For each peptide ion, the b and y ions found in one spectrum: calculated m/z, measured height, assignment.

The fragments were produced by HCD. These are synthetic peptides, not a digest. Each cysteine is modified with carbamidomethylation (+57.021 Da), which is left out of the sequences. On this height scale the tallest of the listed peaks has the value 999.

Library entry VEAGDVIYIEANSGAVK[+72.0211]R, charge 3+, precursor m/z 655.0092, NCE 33
> 175.12   430 (y1)
> 229.12   479 (b2)
> 237.66   16 (y3^2)
> 300.16   92 (b3)
> 345.20   16 (y6^2)
> 357.18   52 (b4)
> 375.24   287 (y2)
> 472.20   290 (b5)
> 474.30   314 (y3)
> 502.26   32 (y9^2)
> 545.34   223 (y4)
> 571.27   266 (b6)
> 602.36   970 (y5)
> 684.36   437 (b7)
> 689.39   690 (y6)
> 803.44   999 (y7)
> 832.44   201 (y15^2)
> 847.42   315 (b8)
> 874.47   841 (y8)
> 960.50   51 (b9)
> 1003.52   818 (y9)
> 1089.55   29 (b10)
> 1116.60   298 (y10)
> 1279.66   213 (y11)
> 1392.75   32 (y12)

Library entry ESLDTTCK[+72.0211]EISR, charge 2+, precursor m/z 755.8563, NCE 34
> 175.12   999 (y1)
> 217.08   810 (b2)
> 262.15   838 (y2)
> 330.17   207 (b3)
> 375.24   598 (y3)
> 445.19   92 (b4)
> 504.28   764 (y4)
> 704.39   865 (y5)

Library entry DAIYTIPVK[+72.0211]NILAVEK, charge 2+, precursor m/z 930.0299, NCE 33
> 147.11   374 (y1)
> 187.07   169 (b2)
> 276.16   67 (y2)
> 300.16   592 (b3)
> 446.26   109 (y4)
> 463.22   49 (b4)
> 559.34   92 (y5)
> 564.27   123 (b5)
> 591.86   110 (y10^2)
> 677.35   60 (b6)
> 786.47   95 (y7)
> 1182.71   999 (y10)
> 1295.79   134 (y11)
> 1396.84   92 (y12)

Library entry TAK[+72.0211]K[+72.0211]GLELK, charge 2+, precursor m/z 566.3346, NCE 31
> 147.11   751 (y1)
> 173.09   459 (b2)
> 260.20   656 (y2)
> 373.21   554 (b3)
> 389.24   191 (y3)
> 480.29   845 (y7^2)
> 502.32   47 (y4)
> 515.81   386 (y8^2)
> 559.34   927 (y5)
> 573.32   131 (b4)
> 630.35   166 (b5)
> 743.43   81 (b6)
> 759.46   965 (y6)
> 872.47   36 (b7)
> 959.58   999 (y7)
> 985.56   22 (b8)
> 1030.61   187 (y8)

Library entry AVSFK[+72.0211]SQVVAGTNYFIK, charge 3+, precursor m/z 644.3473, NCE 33
> 147.11   151 (y1)
> 171.11   339 (b2)
> 258.14   116 (b3)
> 260.20   115 (y2)
> 405.21   21 (b4)
> 407.27   226 (y3)
> 410.71   32 (b7^2)
> 460.25   31 (b8^2)
> 570.33   98 (y4)
> 605.33   163 (b5)
> 684.37   78 (y5)
> 692.36   48 (b6)
> 785.42   125 (y6)
> 820.42   260 (b7)
> 842.44   645 (y7)
> 913.48   999 (y8)
> 919.49   250 (b8)
> 1012.55   320 (y9)
> 1111.61   84 (y10)
> 1326.71   51 (y12)

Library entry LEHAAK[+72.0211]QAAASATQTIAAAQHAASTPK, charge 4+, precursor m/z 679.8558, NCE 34
> 147.11   166 (y1)
> 226.12   74 (b4^2)
> 243.13   58 (b2)
> 244.17   502 (y2)
> 304.16   119 (y9^3)
> 345.21   89 (y3)
> 356.19   60 (y7^2)
> 361.70   330 (b6^2)
> 380.19   130 (b3)
> 425.72   528 (b7^2)
> 451.23   230 (b4)
> 455.74   51 (y9^2)
> 461.24   730 (b8^2)
> 491.26   94 (y10^2)
> 496.76   347 (b9^2)
> 503.28   133 (y5)
> 522.27   364 (b5)
> 526.78   257 (y11^2)
> 574.32   192 (y6)
> 575.80   82 (b11^2)
> 583.32   161 (y12^2)
> 633.84   248 (y13^2)
> 697.87   93 (y14^2)
> 711.38   324 (y7)
> 722.38   517 (b6)
> 748.40   198 (y15^2)
> 783.92   175 (y16^2)
> 827.43   188 (y17^2)
> 839.44   163 (y8)
> 850.44   359 (b7)
> 862.95   171 (y18^2)
> 910.47   503 (y9)
> 921.48   368 (b8)
> 981.51   493 (y10)
> 992.52   290 (b9)
> 1052.55   999 (y11)
> 1063.55   197 (b10)
> 1133.59   78 (y23^2)
> 1165.63   377 (y12)
> 1266.68   298 (y13)

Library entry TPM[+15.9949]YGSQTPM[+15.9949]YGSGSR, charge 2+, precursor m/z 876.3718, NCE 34
> 175.12   284 (y1)
> 199.11   260 (b2)
> 463.23   393 (y5)
> 626.29   284 (y6)
> 825.85   179 (y15^2)
> 870.38   999 (y8)
> 971.43   430 (y9)
> 1099.48   184 (y10)
> 1243.54   410 (y12)
> 1406.60   340 (y13)

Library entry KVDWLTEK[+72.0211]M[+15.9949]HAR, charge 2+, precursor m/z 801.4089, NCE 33
> 175.12   353 (y1)
> 228.17   178 (b2)
> 246.16   194 (y2)
> 343.20   704 (b3)
> 383.21   215 (y3)
> 529.28   143 (b4)
> 530.25   107 (y4)
> 630.31   117 (y9^2)
> 687.83   212 (y10^2)
> 730.37   267 (y5)
> 859.41   415 (y6)
> 960.46   999 (y7)
> 1073.54   443 (y8)
> 1259.62   294 (y9)
> 1374.65   483 (y10)
> 1473.72   123 (y11)

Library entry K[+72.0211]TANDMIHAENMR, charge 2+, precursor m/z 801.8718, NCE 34
> 175.12   244 (y1)
> 302.17   161 (b2)
> 306.16   61 (y2)
> 373.21   114 (b3)
> 379.17   96 (y6^2)
> 420.20   185 (y3)
> 435.72   34 (y7^2)
> 501.24   44 (y8^2)
> 549.24   182 (y4)
> 602.28   82 (b5)
> 615.77   43 (y10^2)
> 620.28   481 (y5)
> 651.29   102 (y11^2)
> 701.81   63 (y12^2)
> 757.34   999 (y6)
> 870.43   423 (y7)
> 983.46   51 (b8)
> 1001.47   268 (y8)
> 1116.49   276 (y9)
> 1230.54   267 (y10)
> 1301.57   388 (y11)
> 1402.62   203 (y12)

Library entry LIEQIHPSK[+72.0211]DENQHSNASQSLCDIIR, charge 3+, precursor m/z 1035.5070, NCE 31
> 175.12   999 (y1)
> 227.18   753 (b2)
> 288.20   207 (y2)
> 356.22   326 (b3)
> 401.29   344 (y3)
> 484.28   860 (b4)
> 581.80   201 (y10^2)
> 617.33   33 (b10^2)
> 734.42   687 (b6)
> 750.86   94 (y13^2)
> 831.47   74 (b7)
> 871.43   409 (b14^2)
> 871.92   13 (y15^2)
> 936.44   62 (y16^2)
> 971.97   137 (b16^2)
> 1004.52   414 (y8)
> 1007.48   682 (b17^2)
> 1115.03   148 (b19^2)
> 1162.59   91 (y10)
> 1233.65   183 (b10)
> 1295.10   280 (b22^2)
> 1362.69   120 (b11)
> 1439.67   56 (y24^2)
> 1476.73   44 (b12)
> 1604.79   36 (b13)
> 1942.93   18 (b16)

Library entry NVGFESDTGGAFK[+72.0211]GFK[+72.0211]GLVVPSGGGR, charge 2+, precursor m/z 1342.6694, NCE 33
> 175.12   33 (y1)
> 214.12   104 (b2)
> 232.14   9 (y2)
> 271.14   55 (b3)
> 289.16   14 (y3)
> 346.18   43 (y4)
> 418.21   18 (b4)
> 433.22   36 (y5)
> 530.27   999 (y6)
> 547.25   11 (b5)
> 629.34   277 (y7)
> 728.40   115 (y8)
> 749.31   11 (b7)
> 841.49   37 (y9)
> 850.36   8 (b8)
> 898.51   178 (y10)
> 964.40   10 (b10)
> 1035.44   19 (b11)
> 1098.63   81 (y11)
> 1182.51   9 (b12)
> 1245.69   49 (y12)
> 1302.72   240 (y13)
> 1382.62   5 (b13)
> 1502.83   95 (y14)
> 1649.90   67 (y15)
> 1720.94   20 (y16)
> 1777.96   28 (y17)
> 1786.83   5 (b16)
> 1834.98   46 (y18)
> 1936.03   25 (y19)

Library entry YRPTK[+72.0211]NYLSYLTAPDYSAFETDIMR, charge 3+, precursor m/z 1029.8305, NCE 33
> 175.12   585 (y1)
> 320.17   71 (b2)
> 419.24   131 (y3)
> 498.25   92 (b7^2)
> 554.79   74 (b8^2)
> 598.31   83 (b9^2)
> 635.32   126 (y5)
> 679.84   101 (b10^2)
> 718.39   78 (b5)
> 722.82   105 (y12^2)
> 764.36   137 (y6)
> 832.43   138 (b6)
> 911.43   208 (y7)
> 982.47   232 (y8)
> 995.49   105 (b7)
> 1069.50   239 (y9)
> 1108.58   236 (b8)
> 1195.61   199 (b9)
> 1232.56   276 (y10)
> 1285.61   115 (y21^2)
> 1347.59   160 (y11)
> 1358.67   236 (b10)
> 1444.64   999 (y12)
> 1471.76   117 (b11)
> 1515.68   169 (y13)
> 1616.73   126 (y14)
> 1643.84   130 (b13)

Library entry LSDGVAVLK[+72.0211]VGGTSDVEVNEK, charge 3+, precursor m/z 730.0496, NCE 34
> 147.11   945 (y1)
> 201.12   999 (b2)
> 316.15   940 (b3)
> 373.17   226 (b4)
> 390.20   475 (y3)
> 472.24   252 (b5)
> 489.27   263 (y4)
> 618.31   394 (y5)
> 642.35   571 (b7)
> 717.38   254 (y6)
> 755.43   217 (b8)
> 832.40   302 (y7)
> 919.44   412 (y8)
> 1077.51   252 (y10)
> 1134.53   759 (y11)
> 1233.60   438 (y12)